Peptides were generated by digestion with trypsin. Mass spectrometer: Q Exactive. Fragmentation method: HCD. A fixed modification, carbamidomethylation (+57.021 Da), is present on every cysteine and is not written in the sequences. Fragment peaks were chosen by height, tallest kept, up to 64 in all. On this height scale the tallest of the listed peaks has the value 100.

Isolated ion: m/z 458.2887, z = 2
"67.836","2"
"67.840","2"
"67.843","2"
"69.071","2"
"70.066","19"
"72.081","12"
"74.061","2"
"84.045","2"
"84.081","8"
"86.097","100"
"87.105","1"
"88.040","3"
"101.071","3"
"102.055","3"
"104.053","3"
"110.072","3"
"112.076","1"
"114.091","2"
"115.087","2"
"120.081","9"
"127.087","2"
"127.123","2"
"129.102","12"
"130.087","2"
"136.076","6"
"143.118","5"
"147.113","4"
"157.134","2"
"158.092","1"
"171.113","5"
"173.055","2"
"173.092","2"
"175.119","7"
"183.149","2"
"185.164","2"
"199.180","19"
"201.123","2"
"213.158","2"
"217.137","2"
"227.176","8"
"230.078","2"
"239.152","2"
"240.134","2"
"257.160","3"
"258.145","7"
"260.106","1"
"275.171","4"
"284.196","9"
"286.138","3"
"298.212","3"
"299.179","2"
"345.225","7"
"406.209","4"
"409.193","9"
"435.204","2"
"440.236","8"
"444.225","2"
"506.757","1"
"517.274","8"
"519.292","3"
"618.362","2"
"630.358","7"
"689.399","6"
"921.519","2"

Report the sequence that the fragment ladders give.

Charge 2+ and m/z 458.2887 put the neutral mass of the precursor at 914.563 Da.

Reading from the C-terminal end, the y series starts at water plus a proton (19.018):
y1 147.113: +128.095 = K
y2 275.171: +128.058 = Q
y3 406.209: +131.038 = M
y4 519.292: +113.083 = L/I
y5 618.362: +99.070 = V
y6 689.399: +71.037 = A
The gap from the last y ion to the whole peptide (MH+) is 226.17, which corresponds to maybe L/I + L/I

b ladder, read from the N-terminal end, beginning with a proton (1.007):
b2 227.176: +226.169 = maybe L/I + L/I
b3 298.212: +71.036 = A

Sequence with mass gaps: [226.169 Da]AVLMQK. I and L are not distinguished.

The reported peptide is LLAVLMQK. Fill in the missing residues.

Gap 226.169 -> LL (226.168)
Calculated mass 914.562 Da; observed 914.563 Da.

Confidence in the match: 99%
Fragment ions: 72.081: imm V; 84.045: imm Q-NH3; 84.081: imm K-NH3; 86.097: imm L/I; 101.071: imm Q; 104.053: imm M; 129.102: y1-H2O; 130.087: y1-NH3; 143.118: int(AV-CO); 147.113: y1; 171.113: int(AV); 185.164: int(VL-CO); 199.180: a2; 213.158: int(VL); 227.176: b2; 257.160: y2-H2O; 258.145: y2-NH3; 260.106: int(MQ); 275.171: y2; 284.196: int(LAV); 298.212: b3; 406.209: y3; 519.292: y4; 618.362: y5; 689.399: y6